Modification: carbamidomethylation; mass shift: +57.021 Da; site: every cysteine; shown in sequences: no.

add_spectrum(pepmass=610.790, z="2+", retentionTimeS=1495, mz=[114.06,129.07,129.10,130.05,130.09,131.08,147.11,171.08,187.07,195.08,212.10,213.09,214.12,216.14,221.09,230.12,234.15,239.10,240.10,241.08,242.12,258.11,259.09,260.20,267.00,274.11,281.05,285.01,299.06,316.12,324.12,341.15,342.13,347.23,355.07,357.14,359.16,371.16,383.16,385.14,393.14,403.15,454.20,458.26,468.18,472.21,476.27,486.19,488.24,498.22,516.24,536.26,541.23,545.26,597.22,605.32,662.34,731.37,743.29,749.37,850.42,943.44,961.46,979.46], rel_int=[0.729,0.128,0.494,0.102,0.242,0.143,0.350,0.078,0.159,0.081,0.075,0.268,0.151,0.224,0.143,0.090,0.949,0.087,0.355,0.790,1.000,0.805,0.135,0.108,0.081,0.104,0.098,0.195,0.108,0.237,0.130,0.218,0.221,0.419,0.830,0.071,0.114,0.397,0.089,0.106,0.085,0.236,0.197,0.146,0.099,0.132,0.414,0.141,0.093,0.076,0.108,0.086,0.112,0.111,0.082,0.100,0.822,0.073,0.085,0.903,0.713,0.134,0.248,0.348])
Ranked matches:
  (ac)-AQETSGEEISK	0.99
Modifications: acetylation on the N-terminus | Share of listed intensity explained: 75% | Protein: Insulin-like growth factor-binding protein 1 (IGFBP1, P08833) | Species: Homo sapiens | Measured neutral mass: 1219.565 Da | Stretches of unproven order: none
Peaks accounted for:
114.06	b1
129.10	y1-H2O
130.09	y1-NH3
147.11	y1
187.07	int. GE
214.12	a2
216.14	y2-H2O
230.12	int. QE-CO
234.15	y2
240.10	int. QE-H2O
241.08	int. EE-H2O
242.12	b2
258.11	int. QE
259.09	int. EE
274.11	int. SGE
316.12	int. GEE
341.15	int. QET-H2O
347.23	y3
359.16	int. QET
371.16	b3
403.15	int. SGEE
454.20	b4-H2O
458.26	y4-H2O
472.21	b4
476.27	y4
541.23	b5-H2O
545.26	y10-H2O²⁺
605.32	y5
662.34	y6
731.37	y7-H2O
749.37	y7
850.42	y8
961.46	y9-H2O
979.46	y9

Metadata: The biological material was derived from Homo sapiens. Protease for the digest: trypsin. Fragmentation technique: HCD.